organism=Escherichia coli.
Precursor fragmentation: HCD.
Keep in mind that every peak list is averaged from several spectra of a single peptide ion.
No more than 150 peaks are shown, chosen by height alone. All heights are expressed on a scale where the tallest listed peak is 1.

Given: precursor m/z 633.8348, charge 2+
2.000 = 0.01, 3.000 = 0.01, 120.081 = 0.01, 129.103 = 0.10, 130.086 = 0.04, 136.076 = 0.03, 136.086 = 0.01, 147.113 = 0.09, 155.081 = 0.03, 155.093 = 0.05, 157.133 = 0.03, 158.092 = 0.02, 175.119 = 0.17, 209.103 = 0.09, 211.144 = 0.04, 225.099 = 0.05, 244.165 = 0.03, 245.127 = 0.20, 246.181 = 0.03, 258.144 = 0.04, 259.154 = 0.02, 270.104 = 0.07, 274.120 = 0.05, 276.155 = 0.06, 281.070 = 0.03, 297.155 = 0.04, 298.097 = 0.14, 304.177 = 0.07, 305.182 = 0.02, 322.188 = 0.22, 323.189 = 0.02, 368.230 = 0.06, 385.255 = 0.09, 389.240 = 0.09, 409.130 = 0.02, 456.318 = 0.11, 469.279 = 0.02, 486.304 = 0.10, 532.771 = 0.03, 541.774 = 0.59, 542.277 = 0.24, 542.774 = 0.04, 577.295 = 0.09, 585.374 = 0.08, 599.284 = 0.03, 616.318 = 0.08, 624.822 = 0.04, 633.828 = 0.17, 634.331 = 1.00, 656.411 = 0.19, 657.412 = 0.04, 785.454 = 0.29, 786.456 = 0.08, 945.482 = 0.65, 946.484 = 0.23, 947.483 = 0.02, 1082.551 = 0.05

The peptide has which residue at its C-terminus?
Arginine, symbol R.

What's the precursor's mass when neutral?
1265.655 Da, calculated as (m/z − 1.00728) × 2.

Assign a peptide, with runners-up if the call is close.
LAHC[Carbamidomethyl]EAVTPIR - firm, 99%

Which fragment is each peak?
a2 157.133, y1-17 158.092, y1 175.119, int(AH) 209.103, int(PI) 211.144, int(HC[Carbamidomethyl]-28) 270.104, int(HC[Carbamidomethyl]) 298.097, b3-18 304.177, b3-18+i 305.182, b3 322.188, b3+i 323.189, y3-17 368.230, y3 385.255, y4-17 469.279, y4 486.304, y9-18(2+) 532.771, y9(2+) 541.774, y9(2+)+i 542.277, y9(2+)+2i 542.774, y10(2+) 577.295, y5 585.374, prec(2+) 633.828, y6 656.411, y6+i 657.412, y7 785.454, y7+i 786.456, y8 945.482, y8+i 946.484, y8+2i 947.483, y9 1082.551

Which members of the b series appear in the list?
b3.

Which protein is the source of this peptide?
Enoyl-[acyl-carrier-protein] reductase [NADH] FabI (fabI, P0AEK4), residues 207 to 217.